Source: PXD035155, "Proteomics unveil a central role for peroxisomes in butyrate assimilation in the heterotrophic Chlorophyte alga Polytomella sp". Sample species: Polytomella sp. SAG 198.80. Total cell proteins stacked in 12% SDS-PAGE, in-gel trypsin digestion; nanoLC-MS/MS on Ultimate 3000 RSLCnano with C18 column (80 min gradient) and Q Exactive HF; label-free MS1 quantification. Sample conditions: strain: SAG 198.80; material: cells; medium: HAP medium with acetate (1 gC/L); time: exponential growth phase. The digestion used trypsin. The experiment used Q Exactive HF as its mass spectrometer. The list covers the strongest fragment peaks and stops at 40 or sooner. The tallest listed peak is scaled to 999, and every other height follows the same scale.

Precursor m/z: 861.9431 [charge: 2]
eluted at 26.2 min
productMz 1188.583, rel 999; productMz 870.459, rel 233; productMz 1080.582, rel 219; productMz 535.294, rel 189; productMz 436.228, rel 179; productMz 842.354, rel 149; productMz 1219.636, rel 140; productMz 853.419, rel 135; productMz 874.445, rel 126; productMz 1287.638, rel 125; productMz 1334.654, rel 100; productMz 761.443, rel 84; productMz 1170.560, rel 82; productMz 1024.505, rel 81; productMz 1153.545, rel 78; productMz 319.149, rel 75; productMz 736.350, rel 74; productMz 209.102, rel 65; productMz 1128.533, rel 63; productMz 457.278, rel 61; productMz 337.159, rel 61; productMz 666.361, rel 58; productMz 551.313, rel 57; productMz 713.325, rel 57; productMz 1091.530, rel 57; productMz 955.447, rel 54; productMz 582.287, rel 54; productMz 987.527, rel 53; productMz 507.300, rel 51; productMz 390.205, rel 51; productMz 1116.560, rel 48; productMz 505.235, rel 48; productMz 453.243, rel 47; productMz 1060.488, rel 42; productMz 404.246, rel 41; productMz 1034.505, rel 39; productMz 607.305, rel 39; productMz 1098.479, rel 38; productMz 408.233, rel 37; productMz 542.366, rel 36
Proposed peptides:
1. HAQVVPGGGAIEMELSK: 99%
Modified residues: none; Formula: C74H123N21O24S; Monoisotopic mass: 1721.8771 Da; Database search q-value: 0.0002; Source protein: T-complex protein 1 subunit eta (PPAR00522_LOCUS4952, A0A7S0UPR3); Location: 408-424; Measured neutral mass: 1721.872 Da
Interpreted peaks: 1188.583 = y12 | 535.294 = b5 | 436.228 = b4 | 853.419 = precursor-NH3 2+ | 874.445 = b10 | 1287.638 = y13 | 1170.560 = y12-H2O | 319.149 = b3-H2O | 736.350 = y6 | 209.102 = b2 | 337.159 = b3 | 1091.530 = y11 | 987.527 = b11 | 507.300 = a5 | 1116.560 = b12 | 453.243 = int(PGGGAI) | 1034.505 = y10 | 607.305 = y5 | 408.233 = a4